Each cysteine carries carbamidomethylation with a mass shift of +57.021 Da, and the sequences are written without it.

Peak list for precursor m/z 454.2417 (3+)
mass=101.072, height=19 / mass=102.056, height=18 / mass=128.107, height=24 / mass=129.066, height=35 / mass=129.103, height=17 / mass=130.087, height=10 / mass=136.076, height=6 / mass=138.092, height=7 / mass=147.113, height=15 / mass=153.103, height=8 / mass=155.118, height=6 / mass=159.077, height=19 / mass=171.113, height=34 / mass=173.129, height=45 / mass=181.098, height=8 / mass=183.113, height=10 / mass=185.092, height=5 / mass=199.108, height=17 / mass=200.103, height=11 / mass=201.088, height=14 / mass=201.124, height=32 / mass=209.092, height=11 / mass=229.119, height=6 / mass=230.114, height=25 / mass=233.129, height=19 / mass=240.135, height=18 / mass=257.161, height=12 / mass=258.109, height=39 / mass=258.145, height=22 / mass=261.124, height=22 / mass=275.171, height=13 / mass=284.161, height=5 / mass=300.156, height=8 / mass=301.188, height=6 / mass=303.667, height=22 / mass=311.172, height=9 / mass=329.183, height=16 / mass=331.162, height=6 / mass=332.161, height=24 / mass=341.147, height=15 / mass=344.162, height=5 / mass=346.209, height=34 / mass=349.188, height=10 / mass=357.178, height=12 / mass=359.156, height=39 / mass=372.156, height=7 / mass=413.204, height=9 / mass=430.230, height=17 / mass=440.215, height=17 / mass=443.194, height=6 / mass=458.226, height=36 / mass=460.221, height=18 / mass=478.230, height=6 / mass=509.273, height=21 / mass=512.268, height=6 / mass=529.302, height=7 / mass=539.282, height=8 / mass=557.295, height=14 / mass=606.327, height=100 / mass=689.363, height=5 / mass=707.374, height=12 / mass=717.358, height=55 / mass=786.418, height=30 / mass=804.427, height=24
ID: VTGAEVPTPYAQK
Probability correct: 99%
Other candidates: n/a
Mass error: -0.1 ppm | Matched intensity: 84% | Cleavages seen: 11 of 12 | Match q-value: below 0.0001 | Precursor neutral mass: 1359.703 Da | Stretches of unproven order: V1-T2
Marked peaks:
147.113 y1
275.171 y2
138.092 y2^2
346.209 y3
509.273 y4
606.327 y5
303.667 y5^2
707.374 y6
804.427 y7
201.124 b2
258.145 b3
329.183 b4
458.226 b5
557.295 b6
129.103 y1-18
130.087 y1-17
257.161 y2-18
689.363 y6-18
786.418 y7-18
183.113 b2-18
240.135 b3-18
311.172 b4-18
440.215 b5-18
539.282 b6-18
173.129 a2
301.188 a4
430.230 a5
529.302 a6
129.066 GA internal
159.077 TG internal
171.113 PT-28 internal
181.098 PT-18 internal
199.108 PT internal
200.103 AQ internal
201.088 AE internal
229.119 EV internal
230.114 TGA internal
233.129 PY-28 internal
258.109 GAE internal
261.124 PY internal
300.156 AEV internal
332.161 PYA internal
357.178 GAEV internal
359.156 TGAE internal
460.221 PYAQ internal
101.072 imm Q
102.056 imm E
136.076 imm Y

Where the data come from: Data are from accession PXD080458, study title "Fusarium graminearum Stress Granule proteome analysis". Sampled organism(s): Fusarium graminearum. Conditions of this sample: extract: stress granule-enriched fraction. For digestion, trypsin was used. The instrument was Q Exactive.